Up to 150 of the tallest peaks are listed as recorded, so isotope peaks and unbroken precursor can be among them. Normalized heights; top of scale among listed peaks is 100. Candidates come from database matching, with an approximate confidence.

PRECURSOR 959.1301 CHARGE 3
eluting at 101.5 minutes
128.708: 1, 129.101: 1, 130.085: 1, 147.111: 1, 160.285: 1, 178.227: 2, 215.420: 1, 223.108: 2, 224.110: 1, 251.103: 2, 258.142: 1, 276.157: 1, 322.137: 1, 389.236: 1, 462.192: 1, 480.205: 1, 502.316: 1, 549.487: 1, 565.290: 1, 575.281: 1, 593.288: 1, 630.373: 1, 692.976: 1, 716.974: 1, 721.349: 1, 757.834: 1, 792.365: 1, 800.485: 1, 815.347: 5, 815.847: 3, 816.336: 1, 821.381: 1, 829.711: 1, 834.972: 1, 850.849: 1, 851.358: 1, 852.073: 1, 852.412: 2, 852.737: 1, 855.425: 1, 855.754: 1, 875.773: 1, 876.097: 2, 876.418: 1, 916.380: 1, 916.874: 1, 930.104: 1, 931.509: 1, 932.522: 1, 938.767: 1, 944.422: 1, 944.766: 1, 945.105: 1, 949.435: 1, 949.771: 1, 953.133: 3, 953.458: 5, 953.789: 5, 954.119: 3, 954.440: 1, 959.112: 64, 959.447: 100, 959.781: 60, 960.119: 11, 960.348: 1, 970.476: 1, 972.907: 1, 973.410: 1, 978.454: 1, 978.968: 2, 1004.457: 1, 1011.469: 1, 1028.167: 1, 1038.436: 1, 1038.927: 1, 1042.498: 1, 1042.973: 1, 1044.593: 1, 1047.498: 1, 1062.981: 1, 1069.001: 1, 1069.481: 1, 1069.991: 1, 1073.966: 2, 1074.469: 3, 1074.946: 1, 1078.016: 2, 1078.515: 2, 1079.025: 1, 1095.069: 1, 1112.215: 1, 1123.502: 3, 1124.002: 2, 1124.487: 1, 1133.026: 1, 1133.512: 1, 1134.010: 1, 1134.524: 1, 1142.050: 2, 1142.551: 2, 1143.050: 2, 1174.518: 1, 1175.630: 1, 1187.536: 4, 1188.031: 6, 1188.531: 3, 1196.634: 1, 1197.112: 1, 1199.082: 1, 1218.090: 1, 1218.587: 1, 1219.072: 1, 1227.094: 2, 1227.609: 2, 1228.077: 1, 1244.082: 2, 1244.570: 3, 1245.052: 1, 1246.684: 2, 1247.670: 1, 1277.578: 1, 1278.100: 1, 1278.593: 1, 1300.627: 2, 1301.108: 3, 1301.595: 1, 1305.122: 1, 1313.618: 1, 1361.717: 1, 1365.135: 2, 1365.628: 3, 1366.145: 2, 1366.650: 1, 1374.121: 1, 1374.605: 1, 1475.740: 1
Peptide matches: no confident match

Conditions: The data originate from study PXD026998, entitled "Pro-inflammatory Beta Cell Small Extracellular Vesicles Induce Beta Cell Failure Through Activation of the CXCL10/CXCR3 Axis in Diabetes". This one is from Mus musculus. Recorded for this sample: strain: MIN6; material: small extracellular vesicles from beta cells; treatment: pro-inflammatory cytokines. The protease here was trypsin. Data were collected with HCD fragmentation on Orbitrap Fusion Lumos.